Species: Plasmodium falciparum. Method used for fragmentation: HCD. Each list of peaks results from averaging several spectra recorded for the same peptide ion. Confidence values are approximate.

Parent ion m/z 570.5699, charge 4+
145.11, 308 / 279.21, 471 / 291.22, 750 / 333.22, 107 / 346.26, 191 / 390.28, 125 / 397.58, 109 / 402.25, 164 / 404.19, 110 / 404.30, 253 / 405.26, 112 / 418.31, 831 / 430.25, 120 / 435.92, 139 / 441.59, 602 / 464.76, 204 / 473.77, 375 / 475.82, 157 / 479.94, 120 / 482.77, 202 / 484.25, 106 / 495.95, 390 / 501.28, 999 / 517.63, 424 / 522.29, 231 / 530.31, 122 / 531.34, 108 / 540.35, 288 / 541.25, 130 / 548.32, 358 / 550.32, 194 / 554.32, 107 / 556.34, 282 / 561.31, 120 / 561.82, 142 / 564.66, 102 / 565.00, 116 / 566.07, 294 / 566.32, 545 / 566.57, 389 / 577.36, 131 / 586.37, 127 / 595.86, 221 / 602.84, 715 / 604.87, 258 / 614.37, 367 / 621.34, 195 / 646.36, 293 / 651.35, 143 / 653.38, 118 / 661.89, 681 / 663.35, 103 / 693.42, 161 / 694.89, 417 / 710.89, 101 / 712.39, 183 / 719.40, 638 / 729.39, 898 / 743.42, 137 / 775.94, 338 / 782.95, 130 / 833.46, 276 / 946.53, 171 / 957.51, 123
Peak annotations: 291.22 is y1 +K(itraq4), 418.31 is y3++ +K(itraq4)K(itraq4), 279.21 is y3+++, 475.82 is y4++ +D, 540.35 is y5++ +E, 604.87 is y6++ +E, 661.89 is y7++ +N, 441.59 is y7+++, 719.40 is y8++ +D, 479.94 is y8+++, 775.94 is y9++ +L, 517.63 is y9+++, 833.46 is y10++ +D, 501.28 is b3 +(itraq4)-IEN, 614.37 is b4 +I, 729.39 is b5 +D, 957.51 is b7 +LD, 531.34 is y5-H2O++, 595.86 is y6-H2O++, 653.38 is y7-NH3++, 710.89 is y8-NH3++, 484.25 is b3-NH3, 586.37 is a4, 566.07 is parent-H2O++++, 566.32 is parent-NH3++++, 145.11 is intact tag, 566.57 is parent-NH3++++ iso1
Top candidate: (itraq4)-IENIDLDNEEDK(itraq4)K(itraq4)K(itraq4) (99%)
Formula: C87[13C]12H167N23[15N]4O33; Calculated mass: 2278.2504 Da; Intensity explained: 59%; Bond coverage: 10 of 13; Order taken from the database: I1-N3